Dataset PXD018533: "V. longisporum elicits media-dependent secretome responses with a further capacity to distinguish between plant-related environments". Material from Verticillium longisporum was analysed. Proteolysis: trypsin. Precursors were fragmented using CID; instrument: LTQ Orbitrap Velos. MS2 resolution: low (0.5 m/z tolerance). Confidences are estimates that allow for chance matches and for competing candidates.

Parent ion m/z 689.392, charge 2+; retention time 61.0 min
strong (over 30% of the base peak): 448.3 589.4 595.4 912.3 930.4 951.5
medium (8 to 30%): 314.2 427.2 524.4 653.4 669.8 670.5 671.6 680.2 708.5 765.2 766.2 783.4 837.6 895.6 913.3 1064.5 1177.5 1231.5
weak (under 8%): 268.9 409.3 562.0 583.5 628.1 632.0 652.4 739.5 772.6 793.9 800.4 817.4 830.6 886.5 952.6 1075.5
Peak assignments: 448.3 y4, 595.4 y5, 708.5 y6, 837.6 y7, 951.5 y8, 1064.5 y9, 1177.5 y10, 589.4 y10++, 314.2 b3, 427.2 b4, 670.5 b6, 783.4 b7, 930.4 b8, 1231.5 b11, 409.3 b4-H2O, 524.4 b5-NH3, 652.4 b6-H2O, 653.4 b6-NH3, 680.2 p-H2O++, 952.6 y8 M+1
Peptide call: TVLLNEIFPGFK
Estimated confidence: 0.99
Runners-up: none in contention
Chemical formula: C67H104N14O17
Calculated monoisotopic mass: 1376.7704 Da
Cleavages seen: 8 of 11
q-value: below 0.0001
Measured neutral mass: 1376.769 Da
Order not fixed by the main ion series: T1-V2, P9-F11